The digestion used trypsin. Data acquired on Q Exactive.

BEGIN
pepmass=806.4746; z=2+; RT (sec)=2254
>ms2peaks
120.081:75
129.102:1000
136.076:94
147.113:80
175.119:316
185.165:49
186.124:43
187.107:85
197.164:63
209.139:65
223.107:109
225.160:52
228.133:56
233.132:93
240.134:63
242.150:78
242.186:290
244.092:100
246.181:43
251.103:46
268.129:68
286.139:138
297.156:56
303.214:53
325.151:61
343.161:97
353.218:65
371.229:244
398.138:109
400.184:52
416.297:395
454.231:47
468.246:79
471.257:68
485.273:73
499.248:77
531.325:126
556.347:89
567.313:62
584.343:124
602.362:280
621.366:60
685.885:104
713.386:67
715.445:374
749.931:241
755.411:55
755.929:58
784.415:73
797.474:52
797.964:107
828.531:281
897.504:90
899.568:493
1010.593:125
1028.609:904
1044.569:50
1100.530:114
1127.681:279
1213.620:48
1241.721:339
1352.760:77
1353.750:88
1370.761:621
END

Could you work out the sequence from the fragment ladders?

Taking the precursor at m/z 806.4746 with its charge of 2+, we get a neutral mass of 1610.935 Da.

y-ion ladder, read starting at the C-terminus, from H2O plus a proton (19.018):
y1 175.119: +156.101 = R
y2 303.214: +128.095 = K
y3 416.297: +113.083 = L/I
y4 531.325: +115.028 = D
y5 602.362: +71.037 = A
y6 715.445: +113.083 = L/I
y7 828.531: +113.086 = L/I
y8 899.568: +71.037 = A
y9 1028.609: +129.041 = E
y10 1127.681: +99.072 = V
y11 1241.721: +114.040 = N
y12 1370.761: +129.040 = E
Delta mass, final y ion to intact peptide (MH+): 241.18 = perhaps K + L/I (order unknown)

b ladder, starting at 1.007 for a proton, read from the N-terminus:
b2 242.186: +241.179 = perhaps K + L/I (order unknown)
b3 371.229: +129.043 = E
b4 485.273: +114.044 = N
b5 584.343: +99.070 = V
b6 713.386: +129.043 = E
b7 784.415: +71.029 = A
b8 897.504: +113.089 = L/I
b9 1010.593: +113.089 = L/I

From these steps alone: {241.179}ENVEALLADLKR. Mass does not tell L from I, so L stands for either.

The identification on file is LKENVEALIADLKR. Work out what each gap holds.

Gap 241.179 -> LK (241.179)
The peptide's calculated mass is 1610.936 Da.

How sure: very strong
Fragment annotation:
ion	m/z
y1+	175.12
b2-NH3+	225.16
b2+	242.19
internal EN	244.09
y2+	303.21
internal ENV-H2O	325.15
internal ENV	343.16
b3-H2O+	353.22
b3+	371.23
y3+	416.30
b4-NH3+	468.25
internal KENV	471.26
b4+	485.27
y4+	531.33
a5+	556.35
b5-NH3+	567.31
b5+	584.34
y5+	602.36
y11++	621.37
y12++	685.89
b6+	713.39
y6+	715.45
y13++	749.93
b7+	784.42
p-H2O++	797.47
p-NH3++	797.96
y7+	828.53
b8+	897.50
y8+	899.57
b9+	1010.59
y9+	1028.61
y10+	1127.68
y11+	1241.72
y12-H2O+	1352.76
y12+	1370.76